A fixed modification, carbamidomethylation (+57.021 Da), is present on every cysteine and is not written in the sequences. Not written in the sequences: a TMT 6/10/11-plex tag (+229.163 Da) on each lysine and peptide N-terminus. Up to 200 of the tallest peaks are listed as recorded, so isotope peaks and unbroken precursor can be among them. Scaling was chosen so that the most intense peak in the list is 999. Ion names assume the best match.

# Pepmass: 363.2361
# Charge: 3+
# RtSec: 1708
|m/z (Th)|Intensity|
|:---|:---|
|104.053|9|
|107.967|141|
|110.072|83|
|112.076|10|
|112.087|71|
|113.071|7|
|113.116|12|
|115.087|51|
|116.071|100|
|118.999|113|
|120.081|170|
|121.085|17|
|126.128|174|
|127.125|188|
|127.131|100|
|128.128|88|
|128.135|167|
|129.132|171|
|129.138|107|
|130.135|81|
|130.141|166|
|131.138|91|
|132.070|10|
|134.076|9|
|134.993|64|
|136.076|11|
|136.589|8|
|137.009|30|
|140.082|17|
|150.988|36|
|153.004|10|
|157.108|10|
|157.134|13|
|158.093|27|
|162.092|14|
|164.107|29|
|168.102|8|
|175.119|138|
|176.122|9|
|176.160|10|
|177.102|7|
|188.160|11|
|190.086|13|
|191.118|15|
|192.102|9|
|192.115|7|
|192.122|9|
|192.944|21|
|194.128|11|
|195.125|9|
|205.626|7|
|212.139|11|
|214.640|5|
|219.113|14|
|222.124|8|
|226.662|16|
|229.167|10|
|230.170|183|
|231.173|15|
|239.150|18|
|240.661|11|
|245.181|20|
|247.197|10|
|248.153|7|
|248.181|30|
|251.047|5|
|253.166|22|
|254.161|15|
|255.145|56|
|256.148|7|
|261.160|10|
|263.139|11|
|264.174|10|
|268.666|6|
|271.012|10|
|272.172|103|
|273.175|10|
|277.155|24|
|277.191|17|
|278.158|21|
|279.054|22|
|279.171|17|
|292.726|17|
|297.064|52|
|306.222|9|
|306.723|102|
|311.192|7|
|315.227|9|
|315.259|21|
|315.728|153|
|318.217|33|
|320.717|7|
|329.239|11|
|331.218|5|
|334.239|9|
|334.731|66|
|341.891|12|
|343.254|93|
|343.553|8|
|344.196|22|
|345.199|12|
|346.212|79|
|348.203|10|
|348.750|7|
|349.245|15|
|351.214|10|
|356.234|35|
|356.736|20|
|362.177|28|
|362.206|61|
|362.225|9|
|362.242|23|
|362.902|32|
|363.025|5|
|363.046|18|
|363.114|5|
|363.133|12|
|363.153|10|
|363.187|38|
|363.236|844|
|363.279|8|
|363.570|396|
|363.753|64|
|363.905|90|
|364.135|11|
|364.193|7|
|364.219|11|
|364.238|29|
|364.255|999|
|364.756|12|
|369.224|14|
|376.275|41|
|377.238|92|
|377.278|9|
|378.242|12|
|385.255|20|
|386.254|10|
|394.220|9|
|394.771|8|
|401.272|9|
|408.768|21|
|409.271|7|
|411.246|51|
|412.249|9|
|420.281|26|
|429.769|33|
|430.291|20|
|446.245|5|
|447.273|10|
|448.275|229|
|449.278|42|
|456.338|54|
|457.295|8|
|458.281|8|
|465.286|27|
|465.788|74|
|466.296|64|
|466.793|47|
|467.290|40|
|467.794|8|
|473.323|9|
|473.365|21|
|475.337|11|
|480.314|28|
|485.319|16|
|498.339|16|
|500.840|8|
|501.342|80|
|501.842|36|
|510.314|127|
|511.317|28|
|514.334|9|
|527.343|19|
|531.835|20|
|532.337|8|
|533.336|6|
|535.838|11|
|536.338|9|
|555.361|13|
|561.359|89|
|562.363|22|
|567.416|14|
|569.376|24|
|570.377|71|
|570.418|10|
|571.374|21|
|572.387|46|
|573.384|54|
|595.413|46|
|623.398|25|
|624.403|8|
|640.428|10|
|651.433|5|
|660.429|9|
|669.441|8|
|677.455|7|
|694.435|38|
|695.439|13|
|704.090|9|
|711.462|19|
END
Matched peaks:
mz,ion
175.119,y1 +R
272.172,y2 +P
136.589,y2++
214.640,y3++ +R
527.343,y4 +V
264.174,y4++
640.428,y5 +I
320.717,y5++
711.462,y6 +A
356.234,y6++
377.238,b1 +F
448.275,b2 +A
561.359,b3 +I
660.429,b4 +V
408.768,b5++ +R
457.295,b6++ +P
157.108,y1-H2O
158.093,y1-NH3
254.161,y2-H2O
255.145,y2-NH3
411.246,y3-NH3
510.314,y4-NH3
623.398,y5-NH3
694.435,y6-NH3
349.245,a1
420.281,a2
363.236,parent+++
112.087,R-NH3 immonium
120.081,F immonium
230.170,tag ion
126.128,tag reporter
127.125,tag reporter
127.131,tag reporter
128.128,tag reporter
128.135,tag reporter
129.132,tag reporter
129.138,tag reporter
130.135,tag reporter
130.141,tag reporter
131.138,tag reporter
121.085,F immonium isotope
176.122,y1 isotope
231.173,tag ion isotope
256.148,y2-NH3 isotope
273.175,y2 isotope
356.736,y6++ isotope
363.570,parent+++ isotope
363.905,parent+++ 2nd isotope
378.242,b1 isotope
409.271,b5++ isotope
412.249,y3-NH3 isotope
449.278,b2 isotope
511.317,y4-NH3 isotope
562.363,b3 isotope
624.403,y5-NH3 isotope
695.439,y6-NH3 isotope
Match: FAIVRPR, 95%
Modified residues: only the fixed ones | Formula: C48[13C]4H87N14[15N]O10 | Theoretical neutral mass: 1086.6865 Da | Bond coverage: 6 of 6 | Peptide ends: one end was not made by the enzyme | Residues whose order the peaks leave open: none

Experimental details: The sample derives from Eriocheir sinensis. Proteome profiling of the androgenic gland of the Chinese mitten crab, part of a genome project that combined multiple omics to study sexual development. Androgenic gland samples from three crabs were analysed with no experimental groups. Recorded for this sample: material: androgenic gland. Proteins were digested with trypsin. The instrument in this experiment was Q Exactive HF; ions were fragmented by HCD.